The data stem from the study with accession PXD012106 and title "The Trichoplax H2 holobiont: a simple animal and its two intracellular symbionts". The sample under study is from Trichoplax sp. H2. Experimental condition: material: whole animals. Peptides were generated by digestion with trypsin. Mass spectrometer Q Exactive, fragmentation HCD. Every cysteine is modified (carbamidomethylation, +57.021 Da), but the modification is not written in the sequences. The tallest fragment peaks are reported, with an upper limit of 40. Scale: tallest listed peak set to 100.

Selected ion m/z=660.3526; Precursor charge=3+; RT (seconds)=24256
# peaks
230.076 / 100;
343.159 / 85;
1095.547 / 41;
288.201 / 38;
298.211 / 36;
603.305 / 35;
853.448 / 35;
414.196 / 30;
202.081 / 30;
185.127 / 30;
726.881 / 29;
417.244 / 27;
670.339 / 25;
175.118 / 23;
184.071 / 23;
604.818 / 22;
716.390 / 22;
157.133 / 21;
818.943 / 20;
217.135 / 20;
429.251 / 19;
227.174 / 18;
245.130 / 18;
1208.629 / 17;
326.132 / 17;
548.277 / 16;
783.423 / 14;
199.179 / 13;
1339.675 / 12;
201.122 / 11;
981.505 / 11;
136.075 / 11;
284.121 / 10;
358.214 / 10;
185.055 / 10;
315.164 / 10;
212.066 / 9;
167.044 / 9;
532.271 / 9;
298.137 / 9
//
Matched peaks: 175.118 y1 +R; 288.201 y2 +I; 417.244 y3 +E; 532.271 y4 +D; 603.305 y5 +A; 716.390 y6 +I; 853.448 y7 +H; 981.505 y8 +Q; 1095.547 y9 +N; 548.277 y9^2+; 1208.629 y10 +I; 604.818 y10^2+; 1339.675 y11 +M; 670.339 y11^2+; 726.881 y12^2+ +I; 783.423 y13^2+ +I; 818.943 y14^2+ +A; 230.076 b2 +ND; 343.159 b3 +I; 414.196 b4 +A; 212.066 b2-18; 326.132 b3-17; 202.081 a2; 315.164 a3; 157.133 internal-IA-28; 185.127 internal-IA; 199.179 internal-II-28; 217.135 internal-IM-28; 227.174 internal-II; 245.130 internal-IM; 298.211 internal-IAI; 358.214 internal-IIM; 429.251 internal-AIIM
Peptide: NDIAIIMINQHIADEIR - confident, 99%
Modified residues: none
Molecular formula: C85H143N25O27S
Precursor mass error: +2.7 ppm
Intensity explained: 91%
Cleavages seen: 15 of 16
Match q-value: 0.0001
From protein: V-type proton ATPase subunit F (TRIADDRAFT_37267, B3RMB4)
Protein positions: 68-84
Residues the ladder does not order: N1-D2